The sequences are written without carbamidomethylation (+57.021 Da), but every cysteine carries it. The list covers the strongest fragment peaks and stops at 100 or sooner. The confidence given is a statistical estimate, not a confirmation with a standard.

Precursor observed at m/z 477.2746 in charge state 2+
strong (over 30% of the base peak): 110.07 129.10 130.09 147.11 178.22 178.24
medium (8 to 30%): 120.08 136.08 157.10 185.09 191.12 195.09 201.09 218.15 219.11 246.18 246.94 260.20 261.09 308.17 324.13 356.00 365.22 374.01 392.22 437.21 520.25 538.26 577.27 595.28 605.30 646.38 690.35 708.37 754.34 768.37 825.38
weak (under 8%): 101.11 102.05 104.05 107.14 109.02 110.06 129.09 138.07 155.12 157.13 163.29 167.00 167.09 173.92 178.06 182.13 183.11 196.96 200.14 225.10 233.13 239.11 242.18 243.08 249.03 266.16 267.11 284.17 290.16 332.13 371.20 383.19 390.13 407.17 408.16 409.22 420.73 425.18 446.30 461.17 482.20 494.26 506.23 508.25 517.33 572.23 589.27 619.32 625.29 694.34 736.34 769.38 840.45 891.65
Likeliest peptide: LGHEASLVK
Certainty: 0.99
PTMs: none; Calculated mass: 952.5342 Da; Mass error: +0.5 ppm; Backbone bonds with an ion: 8 of 8; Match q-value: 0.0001
Peak annotations:
- 129.10: y1-H2O
- 147.11: y1
- 130.09: y1-NH3
- 110.07: imm. H
- 595.28: b6
- 577.27: b6-H2O
- 392.22: y7++
- 646.38: y6
- 219.11: b4++
- 308.17: b3
- 246.18: y2
- 708.37: b7
- 690.35: b7-H2O
- 324.13: internal GHE
- 437.21: b4
- 420.73: y8++
- 508.25: b5
- 517.33: y5
- 425.18: internal HEAS
- 290.16: b3-H2O
- 840.45: y8
- 102.05: imm. E
- 409.22: a4
- 446.30: y4
- 101.11: imm. K

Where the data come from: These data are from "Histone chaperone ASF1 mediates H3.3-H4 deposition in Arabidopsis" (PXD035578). The sample was taken from Arabidopsis thaliana. Recorded for this sample: strain: Col-0; method: IP-MS, 140 min gradient, Orbitrap. Cleavage enzyme: trypsin. The method of fragmentation was HCD.